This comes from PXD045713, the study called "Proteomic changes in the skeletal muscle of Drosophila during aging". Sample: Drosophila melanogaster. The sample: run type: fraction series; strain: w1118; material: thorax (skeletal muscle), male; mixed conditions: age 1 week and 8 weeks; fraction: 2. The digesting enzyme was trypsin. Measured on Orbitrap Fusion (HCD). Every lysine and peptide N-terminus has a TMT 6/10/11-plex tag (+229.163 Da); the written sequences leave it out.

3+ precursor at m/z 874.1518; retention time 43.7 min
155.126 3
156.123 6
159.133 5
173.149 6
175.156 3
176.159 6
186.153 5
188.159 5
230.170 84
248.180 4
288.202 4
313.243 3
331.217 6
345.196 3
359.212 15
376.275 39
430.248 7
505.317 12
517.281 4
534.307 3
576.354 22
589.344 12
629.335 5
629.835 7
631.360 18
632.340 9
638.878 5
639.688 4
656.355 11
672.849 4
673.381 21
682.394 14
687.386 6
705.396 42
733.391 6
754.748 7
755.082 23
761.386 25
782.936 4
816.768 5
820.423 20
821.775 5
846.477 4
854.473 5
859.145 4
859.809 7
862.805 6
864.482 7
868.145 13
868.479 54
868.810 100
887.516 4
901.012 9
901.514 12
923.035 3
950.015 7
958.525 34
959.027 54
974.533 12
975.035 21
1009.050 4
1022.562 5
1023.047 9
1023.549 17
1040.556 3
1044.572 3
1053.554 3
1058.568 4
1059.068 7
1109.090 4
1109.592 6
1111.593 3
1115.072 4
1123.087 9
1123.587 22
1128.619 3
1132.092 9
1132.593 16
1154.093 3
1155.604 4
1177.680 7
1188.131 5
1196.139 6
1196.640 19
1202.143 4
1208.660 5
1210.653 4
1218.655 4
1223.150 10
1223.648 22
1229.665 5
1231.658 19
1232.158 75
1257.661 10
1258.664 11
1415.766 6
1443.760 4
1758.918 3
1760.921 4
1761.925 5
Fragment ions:
376.28: y1 +K
505.32: y2 +E
576.35: y3 +A
705.40: y4 +E
820.42: y5 +D
1177.68: y6 +K
589.34: y6++
638.88: y7++ +V
682.39: y8++ +S
974.53: y14++
754.75: y17+++ +ASR
359.21: b1 +E
430.25: b2 +A
517.28: b3 +S
673.38: b4 +R
1128.62: b9
1257.66: b10 +E
629.34: b10++
672.85: b11++ +S
1443.76: b12 +V
901.01: b13++ +K
1023.05: b15++ +DE
1058.57: b16++ +A
1123.09: b17++ +E
687.39: y4-H2O
656.36: b4-NH3
1040.56: b8-NH3
1111.59: b9-NH3
950.02: b14-NH3++
331.22: a1
1229.67: a10
1415.77: a12
868.15: p-H2O+++
868.48: p-NH3+++
230.17: intact tag
629.84: b10++ iso1
868.81: p-NH3+++ iso1
901.51: b13++ iso1
975.04: y14++ iso1
1023.55: b15++ iso1
1059.07: b16++ iso1
1123.59: b17++ iso1
1258.66: b10 iso1
Possible sequences: {"EASRPTSVAESVKDEAEK": "99%"}
Modifications: only the fixed ones
Calculated monoisotopic mass: 2619.4324 Da
Precursor error: +0.4 ppm
Backbone bonds with an ion: 13 of 17
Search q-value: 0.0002
Observed mass: 2619.434 Da
Residues whose order the peaks leave open: P5-A9